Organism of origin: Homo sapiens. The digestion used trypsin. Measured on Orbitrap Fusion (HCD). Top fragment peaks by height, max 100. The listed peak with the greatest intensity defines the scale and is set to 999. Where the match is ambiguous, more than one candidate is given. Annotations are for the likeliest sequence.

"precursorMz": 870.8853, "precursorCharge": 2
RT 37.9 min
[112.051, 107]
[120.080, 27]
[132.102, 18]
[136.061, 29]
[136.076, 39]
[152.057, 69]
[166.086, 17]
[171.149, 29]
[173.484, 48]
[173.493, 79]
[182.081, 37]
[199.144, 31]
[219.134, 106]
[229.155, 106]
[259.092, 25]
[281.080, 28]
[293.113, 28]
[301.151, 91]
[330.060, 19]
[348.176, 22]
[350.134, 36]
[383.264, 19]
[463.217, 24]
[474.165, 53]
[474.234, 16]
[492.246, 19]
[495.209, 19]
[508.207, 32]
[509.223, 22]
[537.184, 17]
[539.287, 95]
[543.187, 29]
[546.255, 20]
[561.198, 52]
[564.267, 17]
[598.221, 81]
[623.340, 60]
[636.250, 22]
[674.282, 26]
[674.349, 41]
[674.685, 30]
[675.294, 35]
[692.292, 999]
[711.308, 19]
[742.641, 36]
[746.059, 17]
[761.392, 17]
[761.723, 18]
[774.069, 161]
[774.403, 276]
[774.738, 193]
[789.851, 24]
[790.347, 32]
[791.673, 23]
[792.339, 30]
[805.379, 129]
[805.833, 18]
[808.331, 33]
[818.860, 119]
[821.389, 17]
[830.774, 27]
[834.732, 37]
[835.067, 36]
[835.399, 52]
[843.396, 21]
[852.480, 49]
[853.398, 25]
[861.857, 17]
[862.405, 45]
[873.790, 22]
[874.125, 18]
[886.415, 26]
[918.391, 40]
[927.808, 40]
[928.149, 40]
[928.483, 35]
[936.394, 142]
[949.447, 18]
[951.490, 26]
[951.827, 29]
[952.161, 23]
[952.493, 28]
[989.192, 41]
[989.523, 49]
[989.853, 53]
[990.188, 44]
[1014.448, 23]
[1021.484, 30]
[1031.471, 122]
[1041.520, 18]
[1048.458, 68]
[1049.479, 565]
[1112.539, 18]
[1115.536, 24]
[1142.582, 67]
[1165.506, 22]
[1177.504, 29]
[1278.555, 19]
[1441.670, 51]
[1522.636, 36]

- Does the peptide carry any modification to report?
  Yes, the peptide has carbamidomethylation on C12.

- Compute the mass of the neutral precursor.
  Subtract 1.00728 from the m/z and multiply the result by 2: 1739.756 Da.

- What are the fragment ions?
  [(132.10, "y1"), (136.08, "immonium Y"), (219.13, "y2"), (348.18, "y3"), (350.13, "b3"), (463.22, "b4"), (474.17, "internal PSC[Carbamidomethyl]E"), (508.21, "y4"), (546.26, "b5-H2O"), (561.20, "internal PSC[Carbamidomethyl]ES"), (564.27, "b5"), (674.28, "y6-H2O"), (675.29, "b6-H2O"), (692.29, "y6"), (805.38, "y7"), (808.33, "b7"), (918.39, "b8-H2O"), (936.39, "b8"), (1021.48, "a9"), (1031.47, "b9-H2O"), (1048.46, "y9"), (1049.48, "b9"), (1177.50, "y10"), (1278.56, "y11"), (1522.64, "b13")]

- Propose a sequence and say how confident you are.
  YADLTEDQLPSC[Carbamidomethyl]ESL
Estimated confidence: firm, 99%

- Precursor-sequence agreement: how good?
  theoretical_mz=870.8853; error=0.0 ppm.